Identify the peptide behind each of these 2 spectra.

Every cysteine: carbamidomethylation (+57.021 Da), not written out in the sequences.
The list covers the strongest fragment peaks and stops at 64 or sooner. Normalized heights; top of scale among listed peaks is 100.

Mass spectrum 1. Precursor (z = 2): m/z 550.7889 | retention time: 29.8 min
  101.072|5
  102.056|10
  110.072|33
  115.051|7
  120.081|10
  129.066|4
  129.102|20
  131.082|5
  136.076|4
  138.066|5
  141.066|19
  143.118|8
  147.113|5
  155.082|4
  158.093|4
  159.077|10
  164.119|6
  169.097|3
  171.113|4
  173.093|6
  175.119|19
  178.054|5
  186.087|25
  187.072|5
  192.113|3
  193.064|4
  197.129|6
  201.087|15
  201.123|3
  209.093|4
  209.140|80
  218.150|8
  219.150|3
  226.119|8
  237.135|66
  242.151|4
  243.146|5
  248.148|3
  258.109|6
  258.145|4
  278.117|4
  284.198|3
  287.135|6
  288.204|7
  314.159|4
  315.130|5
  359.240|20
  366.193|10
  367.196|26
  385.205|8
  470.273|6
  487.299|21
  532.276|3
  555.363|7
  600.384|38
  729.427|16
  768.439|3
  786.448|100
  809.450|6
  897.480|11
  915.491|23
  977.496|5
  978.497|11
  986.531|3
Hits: {"GGAEGELQALR": "confident"}
Calculated mass: 1099.5622 Da
Residues the ladder does not order: none
Matched peaks:
mz,ion
786.448,y7
600.384,y5
186.087,b3
915.491,y8
487.299,y4
359.240,y3
175.119,y1
729.427,y6
897.480,y8-H2O
102.056,E immonium
288.204,y2
115.051,b2
287.135,a4
258.109,int GAE
470.273,y4-NH3
315.130,b4
101.072,Q immonium
158.093,a3
986.531,y9
768.439,y7-H2O

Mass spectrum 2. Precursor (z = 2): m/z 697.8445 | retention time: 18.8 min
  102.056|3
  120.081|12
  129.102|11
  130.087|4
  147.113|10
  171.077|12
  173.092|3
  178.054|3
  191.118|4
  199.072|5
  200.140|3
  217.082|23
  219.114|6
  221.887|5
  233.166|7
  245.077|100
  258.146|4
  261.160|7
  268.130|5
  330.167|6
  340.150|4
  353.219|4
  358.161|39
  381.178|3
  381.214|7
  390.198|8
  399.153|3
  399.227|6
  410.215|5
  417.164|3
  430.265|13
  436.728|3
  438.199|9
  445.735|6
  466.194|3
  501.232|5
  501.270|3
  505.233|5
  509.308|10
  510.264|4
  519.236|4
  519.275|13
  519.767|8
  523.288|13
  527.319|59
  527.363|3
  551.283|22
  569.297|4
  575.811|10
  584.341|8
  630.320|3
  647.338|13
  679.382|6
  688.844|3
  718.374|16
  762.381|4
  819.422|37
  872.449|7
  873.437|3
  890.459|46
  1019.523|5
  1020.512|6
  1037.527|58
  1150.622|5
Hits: {"DEIFATAKENEK": "confident"}
Calculated mass: 1393.6725 Da
Residues the ladder does not order: D1-E2, N10-E11
Matched peaks:
mz,ion
245.077,b2
1037.527,y9
890.459,y8
358.161,b3
819.422,y7
217.082,a2
718.374,y6
647.338,y5
120.081,F immonium
129.102,y1-H2O
575.811,y10^2
147.113,y1
390.198,y3
261.160,int IF
872.449,y8-H2O
233.166,int IF-CO
445.735,y8^2
330.167,a3
219.114,int FA
1020.512,y9-NH3
1019.523,y9-H2O
505.233,b4
410.215,y7^2
1150.622,y10
501.232,y4-H2O
130.087,y1-NH3
519.236,y4
510.264,y9-H2O^2
340.150,b3-H2O
191.118,int FA-CO
258.146,y2-H2O
200.140,int AK
173.092,int AT
873.437,y8-NH3
102.056,E immonium
436.728,y8-H2O^2
688.844,prec-H2O^2

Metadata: Biological source: Homo sapiens. The proteins underwent trypsin digestion. MS/MS acquired on Q Exactive.